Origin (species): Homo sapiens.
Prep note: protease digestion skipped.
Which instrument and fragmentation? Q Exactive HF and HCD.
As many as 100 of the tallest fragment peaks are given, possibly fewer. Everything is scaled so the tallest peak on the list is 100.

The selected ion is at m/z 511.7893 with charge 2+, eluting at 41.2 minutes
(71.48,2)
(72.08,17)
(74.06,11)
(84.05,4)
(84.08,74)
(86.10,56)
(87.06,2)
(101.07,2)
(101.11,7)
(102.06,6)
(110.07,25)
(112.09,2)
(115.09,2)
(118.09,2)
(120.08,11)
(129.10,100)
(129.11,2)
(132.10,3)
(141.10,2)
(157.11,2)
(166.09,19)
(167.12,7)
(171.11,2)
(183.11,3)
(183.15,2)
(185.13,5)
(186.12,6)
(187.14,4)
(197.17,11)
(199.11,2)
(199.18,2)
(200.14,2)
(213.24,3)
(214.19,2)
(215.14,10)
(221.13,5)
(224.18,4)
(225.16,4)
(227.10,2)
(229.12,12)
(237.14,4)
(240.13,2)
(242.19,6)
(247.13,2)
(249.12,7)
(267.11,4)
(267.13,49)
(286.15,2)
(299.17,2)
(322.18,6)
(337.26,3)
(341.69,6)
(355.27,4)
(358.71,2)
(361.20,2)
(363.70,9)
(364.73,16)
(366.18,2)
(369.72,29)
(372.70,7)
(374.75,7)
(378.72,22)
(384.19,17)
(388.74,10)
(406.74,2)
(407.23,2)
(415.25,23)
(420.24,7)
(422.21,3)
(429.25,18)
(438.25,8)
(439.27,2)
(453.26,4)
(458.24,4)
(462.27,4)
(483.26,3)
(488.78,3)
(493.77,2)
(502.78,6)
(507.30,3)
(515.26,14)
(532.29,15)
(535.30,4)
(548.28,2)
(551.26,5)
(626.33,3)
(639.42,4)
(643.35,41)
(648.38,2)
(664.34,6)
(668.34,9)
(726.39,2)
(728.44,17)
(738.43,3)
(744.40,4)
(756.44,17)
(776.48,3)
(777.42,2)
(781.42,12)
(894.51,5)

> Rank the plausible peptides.
REATGKITF (confidence 0.99)

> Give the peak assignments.
74.06 = imm T | 84.05 = imm E-H2O | 84.08 = imm K-NH3 | 86.10 = imm L/I | 101.11 = imm K | 102.06 = imm E | 112.09 = imm R-NH3 | 120.08 = imm F | 166.09 = y1 | 249.12 = y2-H2O | 267.13 = y2 | 286.15 = b2 | 322.18 = b6++ | 369.72 = b7-H2O++ | 378.72 = b7++ | 420.24 = b8-H2O++ | 429.25 = b8++ | 458.24 = b4 | 502.78 = precursor-H2O++ | 515.26 = b5 | 626.33 = b6-NH3 | 643.35 = b6 | 728.44 = a7 | 738.43 = b7-H2O | 756.44 = b7
Likely also present: KLIGQVHEV/2 at m/z 511.81, with 118.09 = y1 | 242.19 = b2 | 247.13 = y2 | 355.27 = b3 | 384.19 = y3 | 483.26 = y4 | 639.42 = b6 | 668.34 = y6 | 776.48 = b7 | 781.42 = y7 | 894.51 = y8